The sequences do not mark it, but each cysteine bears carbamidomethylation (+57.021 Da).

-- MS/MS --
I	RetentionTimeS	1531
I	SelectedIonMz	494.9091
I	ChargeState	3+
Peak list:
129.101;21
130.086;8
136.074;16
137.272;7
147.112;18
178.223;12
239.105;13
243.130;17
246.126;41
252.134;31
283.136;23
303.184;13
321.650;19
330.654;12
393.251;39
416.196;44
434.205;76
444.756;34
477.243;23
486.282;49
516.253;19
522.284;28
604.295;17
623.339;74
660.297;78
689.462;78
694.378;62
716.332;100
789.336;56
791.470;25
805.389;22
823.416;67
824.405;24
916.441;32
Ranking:
#1 KGM[Oxidation]TPEEATEFVK	0.99
Molecular formula: C64H103N15O23S
Precursor error: -1.2 ppm
Protein: SD19268p (Dmel\CG8778, A1Z934)
Position in protein: 107-119
Observed mass: 1481.705 Da
Residues the ladder does not order: K1-T4, P5-E6, F11-V12
Identified fragments:
- 147.112: y1
- 393.251: y3
- 522.284: y4
- 623.339: y5
- 694.378: y6
- 823.416: y7
- 434.205: b4
- 660.297: b6
- 330.654: b6^2
- 789.336: b7
- 129.101: y1-18
- 130.086: y1-17
- 516.253: y9-18^2
- 416.196: b4-18
- 321.650: b6-18^2

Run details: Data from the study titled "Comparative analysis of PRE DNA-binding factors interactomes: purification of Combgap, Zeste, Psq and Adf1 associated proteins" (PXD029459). Sample species: Drosophila melanogaster. For digestion, trypsin was used. The instrument in this experiment was Orbitrap Fusion Lumos.